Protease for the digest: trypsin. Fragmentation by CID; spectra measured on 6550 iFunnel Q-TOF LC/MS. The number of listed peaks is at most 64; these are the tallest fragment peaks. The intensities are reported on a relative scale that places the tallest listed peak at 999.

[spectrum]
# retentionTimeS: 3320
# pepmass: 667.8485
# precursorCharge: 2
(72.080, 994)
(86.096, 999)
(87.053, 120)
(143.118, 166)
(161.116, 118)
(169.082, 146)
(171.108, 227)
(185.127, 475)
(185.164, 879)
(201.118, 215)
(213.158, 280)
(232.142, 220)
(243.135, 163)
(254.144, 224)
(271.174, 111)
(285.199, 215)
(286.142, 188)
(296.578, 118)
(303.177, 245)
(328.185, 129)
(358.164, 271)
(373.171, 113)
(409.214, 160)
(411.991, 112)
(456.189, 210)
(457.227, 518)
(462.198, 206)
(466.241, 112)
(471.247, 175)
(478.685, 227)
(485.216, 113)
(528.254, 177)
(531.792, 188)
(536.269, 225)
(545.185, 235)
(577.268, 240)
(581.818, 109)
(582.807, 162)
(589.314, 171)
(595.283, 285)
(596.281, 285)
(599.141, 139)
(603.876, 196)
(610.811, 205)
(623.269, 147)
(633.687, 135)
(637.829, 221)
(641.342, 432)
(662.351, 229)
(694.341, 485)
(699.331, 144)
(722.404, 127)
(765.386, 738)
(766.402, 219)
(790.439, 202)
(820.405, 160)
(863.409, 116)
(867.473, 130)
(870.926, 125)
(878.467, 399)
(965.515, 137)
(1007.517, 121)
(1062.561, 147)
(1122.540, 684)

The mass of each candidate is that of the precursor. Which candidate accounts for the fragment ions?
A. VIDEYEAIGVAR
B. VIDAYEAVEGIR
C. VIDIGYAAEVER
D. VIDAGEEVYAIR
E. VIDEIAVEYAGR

E: VIDEIAVEYAGR.

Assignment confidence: very strong
Assignments:
| m/z | ion |
|---|---|
| 72.080 | imm V |
| 86.096 | imm L/I |
| 185.127 | internal-IA |
| 185.164 | a(2) |
| 213.158 | b(2) |
| 232.142 | y(2) |
| 243.135 | internal-EI |
| 303.177 | y(3) |
| 328.185 | b(3) |
| 457.227 | b(4) |
| 466.241 | y(4) |
| 577.268 | y(5)-H2O |
| 595.283 | y(5) |
| 641.342 | b(6) |
| 694.341 | y(6) |
| 722.404 | b(7)-H2O |
| 765.386 | y(7) |
| 878.467 | y(8) |
| 1007.517 | y(9) |
| 1122.540 | y(10) |